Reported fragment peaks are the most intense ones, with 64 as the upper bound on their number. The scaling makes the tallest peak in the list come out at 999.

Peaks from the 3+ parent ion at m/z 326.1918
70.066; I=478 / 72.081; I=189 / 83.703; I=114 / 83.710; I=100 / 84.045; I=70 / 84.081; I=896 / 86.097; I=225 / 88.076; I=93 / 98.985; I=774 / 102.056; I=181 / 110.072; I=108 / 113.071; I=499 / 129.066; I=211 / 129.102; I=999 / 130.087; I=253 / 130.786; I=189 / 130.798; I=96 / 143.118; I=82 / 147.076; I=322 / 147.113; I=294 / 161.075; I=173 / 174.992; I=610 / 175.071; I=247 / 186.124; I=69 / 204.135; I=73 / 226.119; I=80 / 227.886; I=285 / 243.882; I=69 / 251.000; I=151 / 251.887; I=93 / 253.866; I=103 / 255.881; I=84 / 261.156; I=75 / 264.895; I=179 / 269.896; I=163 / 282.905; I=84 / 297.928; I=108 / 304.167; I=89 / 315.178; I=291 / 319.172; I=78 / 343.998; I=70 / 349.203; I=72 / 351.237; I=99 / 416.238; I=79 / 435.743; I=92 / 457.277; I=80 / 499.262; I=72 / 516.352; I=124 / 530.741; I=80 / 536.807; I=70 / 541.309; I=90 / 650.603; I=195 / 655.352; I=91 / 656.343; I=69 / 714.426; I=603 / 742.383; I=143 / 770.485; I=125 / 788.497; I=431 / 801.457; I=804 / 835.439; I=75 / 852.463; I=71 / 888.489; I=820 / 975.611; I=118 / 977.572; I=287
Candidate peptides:
#1 GMSGKAIKGK, 90%
Mods: none | Molecular formula: C41H77N13O12S | Theoretical neutral mass: 975.5535 Da | Mass error: +0.0 ppm | Backbone bonds with an ion: 5 of 9 | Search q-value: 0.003 | Protein match: DNA topoisomerase 2-beta (TOP2B, Q02880) | Location: 1210-1219 | Species: Homo sapiens | Neutral mass: 975.554 Da | Order not shown by the fragments: G1-M2, G4-K5, A6-K8
Assigned peaks:
70.066; I=478 n/a / 72.081; I=189 n/a / 83.703; I=114 n/a / 83.710; I=100 n/a / 84.045; I=70 n/a / 84.081; I=896 immonium K-NH3 / 86.097; I=225 immonium L/I / 88.076; I=93 n/a / 98.985; I=774 n/a / 102.056; I=181 n/a / 110.072; I=108 n/a / 113.071; I=499 n/a / 129.066; I=211 n/a / 129.102; I=999 y1-H2O / 130.087; I=253 y1-NH3 / 130.786; I=189 n/a / 130.798; I=96 n/a / 143.118; I=82 n/a / 147.076; I=322 n/a / 147.113; I=294 y1 / 161.075; I=173 a2 / 174.992; I=610 n/a / 175.071; I=247 n/a / 186.124; I=69 y2-H2O / 204.135; I=73 y2 / 226.119; I=80 n/a / 227.886; I=285 n/a / 243.882; I=69 n/a / 251.000; I=151 n/a / 251.887; I=93 n/a / 253.866; I=103 n/a / 255.881; I=84 n/a / 261.156; I=75 n/a / 264.895; I=179 n/a / 269.896; I=163 n/a / 282.905; I=84 n/a / 297.928; I=108 n/a / 304.167; I=89 n/a / 315.178; I=291 n/a / 319.172; I=78 n/a / 343.998; I=70 n/a / 349.203; I=72 n/a / 351.237; I=99 y7²⁺ / 416.238; I=79 n/a / 435.743; I=92 n/a / 457.277; I=80 n/a / 499.262; I=72 n/a / 516.352; I=124 y5 / 530.741; I=80 n/a / 536.807; I=70 n/a / 541.309; I=90 n/a / 650.603; I=195 n/a / 655.352; I=91 n/a / 656.343; I=69 n/a / 714.426; I=603 n/a / 742.383; I=143 n/a / 770.485; I=125 y8-H2O / 788.497; I=431 y8 / 801.457; I=804 n/a / 835.439; I=75 n/a / 852.463; I=71 n/a / 888.489; I=820 n/a / 975.611; I=118 n/a / 977.572; I=287 n/a

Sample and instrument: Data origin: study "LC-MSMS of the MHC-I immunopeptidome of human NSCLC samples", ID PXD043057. The sample comes from Homo sapiens. Sample details: material: lung tumor tissue; clinical group: non-small cell lung carcinoma; extract: MHC class I immunoprecipitation (W6/32), eluted peptides. Which protease was used? None; the peptides were measured undigested. Spectra from orbitrap.